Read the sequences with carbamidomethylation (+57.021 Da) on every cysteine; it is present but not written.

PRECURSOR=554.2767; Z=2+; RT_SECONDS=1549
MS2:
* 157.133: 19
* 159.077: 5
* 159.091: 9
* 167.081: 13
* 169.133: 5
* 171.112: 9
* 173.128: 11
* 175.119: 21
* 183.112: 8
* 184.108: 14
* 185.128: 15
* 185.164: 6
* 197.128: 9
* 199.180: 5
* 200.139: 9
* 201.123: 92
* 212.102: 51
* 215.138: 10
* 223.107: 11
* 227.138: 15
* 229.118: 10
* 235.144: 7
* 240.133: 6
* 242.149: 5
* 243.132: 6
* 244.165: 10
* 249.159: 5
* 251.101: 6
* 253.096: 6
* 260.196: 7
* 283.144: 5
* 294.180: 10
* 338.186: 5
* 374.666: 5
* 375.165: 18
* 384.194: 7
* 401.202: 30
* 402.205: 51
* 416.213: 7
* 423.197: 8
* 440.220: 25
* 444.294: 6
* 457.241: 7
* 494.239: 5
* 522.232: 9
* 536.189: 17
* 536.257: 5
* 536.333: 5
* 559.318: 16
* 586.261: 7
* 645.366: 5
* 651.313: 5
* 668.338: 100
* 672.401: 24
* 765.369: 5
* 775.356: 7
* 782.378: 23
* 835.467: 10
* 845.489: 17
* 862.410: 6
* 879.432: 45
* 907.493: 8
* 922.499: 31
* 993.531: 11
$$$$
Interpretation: DIPNPNYFK [99%]
Modified residues: none; Chemical formula: C52H74N12O15; Monoisotopic mass: 1106.5397 Da; Cleavages seen: 5 of 8; Protein: Calnexin homolog 1-like (LOC104239286, A0A1U7Y0A6); Residues: 350-358; Neutral mass: 1106.539 Da
Matched peaks: y5 668.338; a2 201.123; y7 879.432; y6 782.378; int PNY 375.165; b2 229.118; y2 294.180; int PNYF 522.232; int PNPN 423.197; int PNPNY 586.261; y3 457.241; y7-NH3 862.410; b6 651.313

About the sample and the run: The sample is from Nicotiana benthamiana. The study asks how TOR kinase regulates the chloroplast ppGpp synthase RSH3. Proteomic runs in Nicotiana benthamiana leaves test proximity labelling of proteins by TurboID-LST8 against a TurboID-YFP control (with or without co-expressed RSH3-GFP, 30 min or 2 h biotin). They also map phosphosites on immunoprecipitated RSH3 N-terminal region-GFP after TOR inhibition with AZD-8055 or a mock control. The protease used was trypsin. Instrument: Q Exactive (fragmentation by HCD).